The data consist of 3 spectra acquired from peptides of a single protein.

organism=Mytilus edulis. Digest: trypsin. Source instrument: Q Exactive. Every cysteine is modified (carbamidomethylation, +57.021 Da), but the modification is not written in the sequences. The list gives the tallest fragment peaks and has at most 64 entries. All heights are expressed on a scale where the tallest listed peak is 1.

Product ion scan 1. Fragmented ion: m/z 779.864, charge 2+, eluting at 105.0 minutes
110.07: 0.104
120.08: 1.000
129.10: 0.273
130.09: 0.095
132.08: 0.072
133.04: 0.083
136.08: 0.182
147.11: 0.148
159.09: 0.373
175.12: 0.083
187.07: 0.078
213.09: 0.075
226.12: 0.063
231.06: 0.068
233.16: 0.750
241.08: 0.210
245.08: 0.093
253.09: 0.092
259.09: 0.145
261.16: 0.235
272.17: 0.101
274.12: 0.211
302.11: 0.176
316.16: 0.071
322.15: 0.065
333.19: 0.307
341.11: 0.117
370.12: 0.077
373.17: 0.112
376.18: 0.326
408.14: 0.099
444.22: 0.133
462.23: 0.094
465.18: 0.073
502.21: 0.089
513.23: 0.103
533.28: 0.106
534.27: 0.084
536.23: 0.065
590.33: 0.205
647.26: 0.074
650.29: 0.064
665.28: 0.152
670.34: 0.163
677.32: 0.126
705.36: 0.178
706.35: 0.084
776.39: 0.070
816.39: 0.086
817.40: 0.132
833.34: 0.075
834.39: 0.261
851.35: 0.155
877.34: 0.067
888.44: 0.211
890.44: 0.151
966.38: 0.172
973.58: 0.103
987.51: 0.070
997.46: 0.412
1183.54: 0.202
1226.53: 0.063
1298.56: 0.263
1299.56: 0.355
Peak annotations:
147.11 y1 +K
333.19 y2 +W
462.23 y3 +E
590.33 y4 +K
705.36 y5 +D
834.39 y6 +E
997.46 y7 +Y
1183.54 y8 +W
1298.56 y9 +D
261.16 b2 +FL
376.18 b3 +D
1226.53 b9
129.10 y1-18
130.09 y1-17
316.16 y2-17
444.22 y3-18
816.39 y6-18
233.16 a2
245.08 int(ED)
274.12 int(DW-28)
302.11 int(DW)
373.17 int(EDK)
408.14 int(YED)
465.18 int(DWY)
502.21 int(EDKE)
536.23 int(YEDK)
120.08 imm(F)
136.08 imm(Y)
159.09 imm(W)
1299.56 y9 13C
Candidate peptides:
1. FLDWYEDKEWK, probability 99%

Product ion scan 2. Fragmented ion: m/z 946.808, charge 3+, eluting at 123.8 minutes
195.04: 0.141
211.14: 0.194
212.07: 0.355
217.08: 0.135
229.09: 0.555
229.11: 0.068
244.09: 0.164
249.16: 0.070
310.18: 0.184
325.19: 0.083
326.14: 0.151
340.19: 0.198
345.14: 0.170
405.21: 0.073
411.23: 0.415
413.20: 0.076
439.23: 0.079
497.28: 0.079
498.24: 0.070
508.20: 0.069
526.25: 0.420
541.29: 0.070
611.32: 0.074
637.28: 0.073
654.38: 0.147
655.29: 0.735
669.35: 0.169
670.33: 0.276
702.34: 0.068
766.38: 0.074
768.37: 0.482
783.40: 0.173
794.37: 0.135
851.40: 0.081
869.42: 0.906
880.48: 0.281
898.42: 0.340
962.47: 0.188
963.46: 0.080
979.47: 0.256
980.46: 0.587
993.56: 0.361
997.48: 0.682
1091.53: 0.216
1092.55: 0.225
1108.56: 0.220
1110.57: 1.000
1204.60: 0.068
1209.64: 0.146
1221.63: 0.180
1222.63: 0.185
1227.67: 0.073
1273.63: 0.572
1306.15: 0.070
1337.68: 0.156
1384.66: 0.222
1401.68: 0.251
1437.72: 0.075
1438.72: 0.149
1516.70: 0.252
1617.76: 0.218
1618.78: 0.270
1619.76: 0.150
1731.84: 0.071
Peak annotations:
310.18 y2 +YK
411.23 y3 +T
526.25 y4 +D
655.29 y5 +E
768.37 y6 +I
869.42 y7 +T
997.48 y8 +Q
1110.57 y9 +L
1273.63 y10 +Y
1401.68 y11 +Q
1516.70 y12 +D
1617.76 y13 +T
229.09 b2 +NN
326.14 b3 +P
439.23 b4 +I
898.42 b8
498.24 b9(2+) +P
1108.56 b10 +L
1221.63 b11 +L
611.32 b11(2+)
1437.72 b13 +TD
783.40 b14(2+) +Q
1092.55 b19(2+)
637.28 y5-18
979.47 y8-18
980.46 y8-17
1384.66 y11-17
962.47 y16-17(2+)
212.07 b2-17
794.37 b7-17
1091.53 b10-17
1204.60 b11-17
211.14 int(PI)
217.08 int(TD)
244.09 int(DQ)
325.19 int(NPI)
340.19 int(PIE)
345.14 int(TDQ)
405.21 int(QYL)
413.20 int(DSPL)
508.20 int(TDQY)
670.33 int(PIEKDS)
1222.63 b11 13C
Candidate peptides:
1. NNPIEKDSPLLTDQYLQTIEDTYK, probability 99%

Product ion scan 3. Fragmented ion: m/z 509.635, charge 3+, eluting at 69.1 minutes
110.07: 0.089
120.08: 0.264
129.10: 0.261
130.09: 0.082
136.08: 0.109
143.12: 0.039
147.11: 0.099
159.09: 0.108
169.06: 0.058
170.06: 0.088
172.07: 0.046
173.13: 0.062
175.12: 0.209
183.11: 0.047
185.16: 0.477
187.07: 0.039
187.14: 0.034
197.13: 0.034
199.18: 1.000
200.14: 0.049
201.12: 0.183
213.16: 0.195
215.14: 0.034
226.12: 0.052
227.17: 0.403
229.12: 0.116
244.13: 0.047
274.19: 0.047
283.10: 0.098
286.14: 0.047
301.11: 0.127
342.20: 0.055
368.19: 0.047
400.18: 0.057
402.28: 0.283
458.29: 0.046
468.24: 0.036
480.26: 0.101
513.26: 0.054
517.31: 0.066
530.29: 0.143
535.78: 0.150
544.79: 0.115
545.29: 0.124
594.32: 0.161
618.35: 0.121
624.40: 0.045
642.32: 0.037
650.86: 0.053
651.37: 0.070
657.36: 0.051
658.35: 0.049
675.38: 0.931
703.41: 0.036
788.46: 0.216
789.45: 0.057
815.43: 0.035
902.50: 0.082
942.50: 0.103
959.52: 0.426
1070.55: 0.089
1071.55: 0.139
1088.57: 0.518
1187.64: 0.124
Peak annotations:
175.12 y1 +R
274.19 y2 +V
402.28 y3 +K
517.31 y4 +D
618.35 y5 +T
675.38 y6 +G
788.46 y7 +I
902.50 y8 +N
959.52 y9 +G
480.26 y9(2+)
1088.57 y10 +E
544.79 y10(2+)
1187.64 y11 +V
594.32 y11(2+)
650.86 y12(2+) +I
227.17 b2 +II
657.36 y6-18
658.35 y6-17
942.50 y9-17
1070.55 y10-18
535.78 y10-18(2+)
199.18 a2
169.06 int(EG-18)
172.07 int(GN)
185.16 int(IV-28)
187.07 int(EG)
201.12 int(VE-28)
213.16 int(IV)
229.12 int(VE)
244.13 int(DK)
283.10 int(EGN-18)
286.14 int(VEG)
301.11 int(EGN)
342.20 int(IVE)
400.18 int(VEGN)
545.29 y10(2+) 13C
651.37 y12(2+) 13C
Candidate peptides:
1. IIIVEGNIGTDKVR, probability 99%

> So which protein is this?
NDUFA10 (MEDL_625, A0A8S3PP27).

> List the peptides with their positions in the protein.
IIIVEGNIGTDKVR (82-95), NNPIEKDSPLLTDQYLQTIEDTYK (249-272), FLDWYEDKEWK (319-329).

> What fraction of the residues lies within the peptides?
The protein has 336 residues and they cover 49 of them (15%).